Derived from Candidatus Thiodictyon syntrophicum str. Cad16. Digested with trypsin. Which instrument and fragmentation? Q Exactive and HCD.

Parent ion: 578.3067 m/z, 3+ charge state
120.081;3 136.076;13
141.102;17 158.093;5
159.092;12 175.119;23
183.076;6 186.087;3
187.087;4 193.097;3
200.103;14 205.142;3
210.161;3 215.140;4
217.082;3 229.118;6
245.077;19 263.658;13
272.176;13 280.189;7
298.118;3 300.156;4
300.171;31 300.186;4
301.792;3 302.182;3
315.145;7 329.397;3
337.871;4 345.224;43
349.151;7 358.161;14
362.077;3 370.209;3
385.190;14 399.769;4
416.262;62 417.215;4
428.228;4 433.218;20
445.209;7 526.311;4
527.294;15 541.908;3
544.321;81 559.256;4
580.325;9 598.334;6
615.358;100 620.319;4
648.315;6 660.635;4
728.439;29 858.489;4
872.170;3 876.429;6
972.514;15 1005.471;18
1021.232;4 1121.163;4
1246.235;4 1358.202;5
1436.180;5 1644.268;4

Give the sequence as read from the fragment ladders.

The precursor ion (m/z 578.3067, charge 3+) has a neutral mass of 1731.898 Da.

The y ions, taken from the C-terminus, build up from water plus a proton (19.018):
y1 175.119: +156.101 = R
y3 345.224: +170.105 = possibly A + V, or G + L/I (order not shown)
y4 416.262: +71.038 = A
y5 544.321: +128.059 = Q
y6 615.358: +71.037 = A
y7 728.439: +113.081 = L/I
y9 972.514: +244.075 = possibly D + E, or M(+15.99) + P (order not shown)
Last y ion to MH+: 760.39 = residues not identified by this step

The b-ion series, read from the N-terminus, with a start of 1.007 (one proton):
b2 300.171: +299.164 = possibly L/I + W (order not shown)
b3 428.228: +128.057 = Q
b5 648.315: +220.087 = possibly G + Y (order not shown)
b7 876.429: +228.114 = possibly D + L/I, or E + V (order not shown)
b8 1005.471: +129.042 = E

The complement of y 972.514 lies 113.08 from b 648.315: L/I
The complement of y 972.514 lies 115.03 from b 876.429: D

The steps fix [299.164]Q[220.087]LDELAQA[170.105]R, where a mass stands for residues that they leave open. Mass does not tell L from I, so L stands for either.

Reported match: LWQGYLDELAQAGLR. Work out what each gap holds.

299.164 = LW (calculated 299.163)
220.087 = GY (calculated 220.085)
170.105 = GL (calculated 170.106)
Total: 1731.894 Da calculated, 1731.898 Da from the precursor.

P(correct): 99%
Fragment ions:
m/z 175.119: y1 +R
m/z 345.224: y3 +GL
m/z 416.262: y4 +A
m/z 544.321: y5 +Q
m/z 615.358: y6 +A
m/z 728.439: y7 +L
m/z 972.514: y9 +DE
m/z 300.171: b2 +LW
m/z 428.228: b3 +Q
m/z 648.315: b5 +GY
m/z 876.429: b7 +LD
m/z 1005.471: b8 +E
m/z 158.093: y1-NH3
m/z 527.294: y5-NH3
m/z 598.334: y6-NH3
m/z 272.176: a2
m/z 620.319: a5
m/z 186.087: int(QG)
m/z 200.103: int(AQ)
m/z 217.082: int(DE-CO)
m/z 229.118: int(LD)
m/z 245.077: int(DE)
m/z 315.145: int(WQ)
m/z 349.151: int(QGY)
m/z 358.161: int(LDE)
m/z 370.209: int(QAGL)
m/z 136.076: imm Y
m/z 159.092: imm W